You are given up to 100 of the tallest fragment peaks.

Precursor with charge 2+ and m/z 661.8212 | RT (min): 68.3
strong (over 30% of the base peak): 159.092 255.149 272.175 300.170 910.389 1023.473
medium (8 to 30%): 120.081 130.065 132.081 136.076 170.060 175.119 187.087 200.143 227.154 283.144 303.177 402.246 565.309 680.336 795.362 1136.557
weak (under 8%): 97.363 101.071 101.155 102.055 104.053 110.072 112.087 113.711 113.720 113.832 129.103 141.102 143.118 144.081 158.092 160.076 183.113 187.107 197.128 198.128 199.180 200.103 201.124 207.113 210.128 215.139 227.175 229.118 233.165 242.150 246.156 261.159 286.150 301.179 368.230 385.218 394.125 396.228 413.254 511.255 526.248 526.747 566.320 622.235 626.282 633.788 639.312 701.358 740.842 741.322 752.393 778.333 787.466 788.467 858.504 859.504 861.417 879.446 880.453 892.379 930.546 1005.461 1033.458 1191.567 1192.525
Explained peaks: y1+ at 175.119; y2+ at 246.156; y3+ at 303.177; y4+ at 402.246; y5+ at 565.309; y6+ at 680.336; y7+ at 795.362; y8+ at 910.389; y9+ at 1023.473; y10+ at 1136.557; b2+ at 300.170; b3+ at 413.254; y1-NH3+ at 158.092; y3-NH3+ at 286.150; y4-NH3+ at 385.218; y7-NH3+ at 778.333; y8-H2O+ at 892.379; y9-H2O+ at 1005.461; a2+ at 272.175; int(LL-CO) at 199.180; int(LD-CO) at 201.124; int(LL) at 227.175; int(LD) at 229.118; int(DDY) at 394.125; imm(R-NH3) at 112.087; imm(Y) at 136.076; imm(W) at 159.092
Best hit: WLLDDDYVGAR
Estimated confidence: 99%
Modified residues: none; Elemental formula: C60H87N15O19; Theoretical neutral mass: 1321.6303 Da; Precursor mass error: -1.8 ppm; Matched intensity: 66%; Organism: Paracoccus denitrificans; Measured neutral mass: 1321.628 Da; Residues the ladder does not order: none

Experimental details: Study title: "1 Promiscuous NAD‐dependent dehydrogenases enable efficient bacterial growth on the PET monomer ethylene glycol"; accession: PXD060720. Taxon: Paracoccus denitrificans SD1. Sample conditions: material: cells. Proteolytic enzyme: trypsin. Instrument used: Orbitrap Exploris 480. Fragmentation used: HCD.